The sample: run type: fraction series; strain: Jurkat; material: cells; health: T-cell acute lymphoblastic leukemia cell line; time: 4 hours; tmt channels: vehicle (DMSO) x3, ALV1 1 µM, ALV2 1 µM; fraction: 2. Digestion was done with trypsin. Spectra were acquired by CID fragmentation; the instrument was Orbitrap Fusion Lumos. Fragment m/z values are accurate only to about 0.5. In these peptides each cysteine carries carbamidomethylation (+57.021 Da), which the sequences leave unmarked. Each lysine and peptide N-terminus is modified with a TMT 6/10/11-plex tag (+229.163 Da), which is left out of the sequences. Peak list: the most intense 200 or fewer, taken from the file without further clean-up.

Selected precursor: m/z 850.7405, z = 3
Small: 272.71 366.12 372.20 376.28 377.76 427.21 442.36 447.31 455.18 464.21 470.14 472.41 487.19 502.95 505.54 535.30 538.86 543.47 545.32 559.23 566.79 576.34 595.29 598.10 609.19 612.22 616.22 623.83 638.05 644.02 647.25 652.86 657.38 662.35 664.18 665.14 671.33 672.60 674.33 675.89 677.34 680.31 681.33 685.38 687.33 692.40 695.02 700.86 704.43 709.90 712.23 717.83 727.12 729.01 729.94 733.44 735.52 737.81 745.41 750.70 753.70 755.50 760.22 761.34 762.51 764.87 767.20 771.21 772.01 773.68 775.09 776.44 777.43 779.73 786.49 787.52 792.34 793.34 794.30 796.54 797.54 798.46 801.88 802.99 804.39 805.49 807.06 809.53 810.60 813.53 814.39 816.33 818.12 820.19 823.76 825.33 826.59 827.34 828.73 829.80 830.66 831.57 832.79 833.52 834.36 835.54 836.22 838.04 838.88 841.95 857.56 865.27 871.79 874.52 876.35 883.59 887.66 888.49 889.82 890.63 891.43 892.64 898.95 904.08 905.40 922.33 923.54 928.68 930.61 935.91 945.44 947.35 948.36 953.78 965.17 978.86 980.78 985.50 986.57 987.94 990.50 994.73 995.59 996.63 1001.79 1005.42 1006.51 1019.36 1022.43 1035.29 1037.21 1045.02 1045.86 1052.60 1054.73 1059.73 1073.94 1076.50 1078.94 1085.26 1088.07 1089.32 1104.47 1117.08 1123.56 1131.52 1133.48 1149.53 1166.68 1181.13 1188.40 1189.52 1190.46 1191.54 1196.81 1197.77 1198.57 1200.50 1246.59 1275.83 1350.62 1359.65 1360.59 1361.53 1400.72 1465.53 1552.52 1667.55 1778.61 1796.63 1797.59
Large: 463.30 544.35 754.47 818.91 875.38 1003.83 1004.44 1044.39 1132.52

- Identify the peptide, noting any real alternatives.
    AADCEVEQW(diox)DSDEPIPAK | probable

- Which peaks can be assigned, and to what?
  376.28 y(1), 447.31 y(2), 544.35 y(3), 657.38 y(4), 754.47 y(5), 377.76 y(5)^2+, 883.59 y(6), 838.88 y(12)^2+, 372.20 b(2), 487.19 b(3), 647.25 b(4), 776.44 b(5), 875.38 b(6), 1004.44 b(7), 1132.52 b(8), 1350.62 b(9), 1465.53 b(10), 834.36 b(12)^2+, 1796.63 b(13), 898.95 b(13)^2+, 1003.83 b(15)^2+, 1088.07 b(17)^2+, 1400.72 y(10)-H2O, 700.86 y(10)-H2O^2+, 889.82 b(13)-H2O^2+, 1078.94 b(17)-H2O^2+, 545.32 y(3) M+1, 755.50 y(5) M+1, 777.43 b(5) M+1, 876.35 b(6) M+1, 1005.42 b(7) M+1, 1133.48 b(8) M+1, 1797.59 b(13) M+1